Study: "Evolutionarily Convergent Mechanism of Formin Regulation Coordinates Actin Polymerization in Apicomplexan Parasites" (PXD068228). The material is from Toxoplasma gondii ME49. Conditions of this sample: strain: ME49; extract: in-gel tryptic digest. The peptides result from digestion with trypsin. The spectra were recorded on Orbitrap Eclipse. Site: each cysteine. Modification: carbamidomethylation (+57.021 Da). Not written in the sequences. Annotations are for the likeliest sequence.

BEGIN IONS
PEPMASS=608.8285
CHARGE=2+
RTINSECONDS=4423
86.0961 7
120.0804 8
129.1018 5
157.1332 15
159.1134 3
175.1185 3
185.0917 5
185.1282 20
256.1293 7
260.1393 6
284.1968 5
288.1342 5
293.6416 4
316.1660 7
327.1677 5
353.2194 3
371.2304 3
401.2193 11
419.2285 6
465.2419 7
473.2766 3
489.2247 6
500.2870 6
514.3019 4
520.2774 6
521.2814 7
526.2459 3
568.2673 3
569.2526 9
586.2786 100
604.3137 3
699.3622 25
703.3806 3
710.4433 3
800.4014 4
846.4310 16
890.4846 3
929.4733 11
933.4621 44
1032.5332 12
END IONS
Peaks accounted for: 175.1185 y1 | 489.2247 y4 | 586.2786 y5 | 293.6416 y5 2+ | 699.3622 y6 | 846.4310 y7 | 933.4621 y8 | 1032.5332 y9 | 185.1282 b2 | 284.1968 b3 | 371.2304 b4 | 569.2526 y5-NH3 | 353.2194 b4-H2O | 500.2870 b5-H2O | 157.1332 a2 | 86.0961 L/I immonium | 120.0804 F immonium
Suggested sequence: ALVSFLPPGCR - confident
Precursor mass error: -0.8 ppm
Source protein: RNA recognition motif-containing protein (TGME49_209850, S8GUL9)
Residues: 320-330
Organism: Toxoplasma gondii
Stretches of unproven order: A1-L2, P8-C10